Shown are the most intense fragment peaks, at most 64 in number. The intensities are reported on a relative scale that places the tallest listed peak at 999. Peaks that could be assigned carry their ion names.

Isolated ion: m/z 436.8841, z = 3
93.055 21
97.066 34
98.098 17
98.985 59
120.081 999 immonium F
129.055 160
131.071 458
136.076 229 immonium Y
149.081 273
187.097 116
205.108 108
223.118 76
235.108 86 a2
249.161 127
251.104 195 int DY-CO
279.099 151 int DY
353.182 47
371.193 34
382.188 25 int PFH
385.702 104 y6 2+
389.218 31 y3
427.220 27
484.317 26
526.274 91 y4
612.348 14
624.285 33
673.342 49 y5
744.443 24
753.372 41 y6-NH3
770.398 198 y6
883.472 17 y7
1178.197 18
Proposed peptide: FDYLPFHNQK - secure
Modifications: none
Mass error: +0.5 ppm
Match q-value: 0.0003
From protein: Replication factor C subunit 1 (PF3D7_0219600, O96271)
Protein positions: 208-217
Neutral mass: 1307.630 Da
Stretches of unproven order: F1-Y3, N8-K10

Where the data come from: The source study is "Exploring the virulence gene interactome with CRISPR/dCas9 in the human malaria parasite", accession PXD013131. This sample is of Plasmodium falciparum 3D7 origin. Experimental condition: strain: 3D7. The protein sample was treated with trypsin for digestion. Data were collected with HCD fragmentation on Q Exactive HF-X.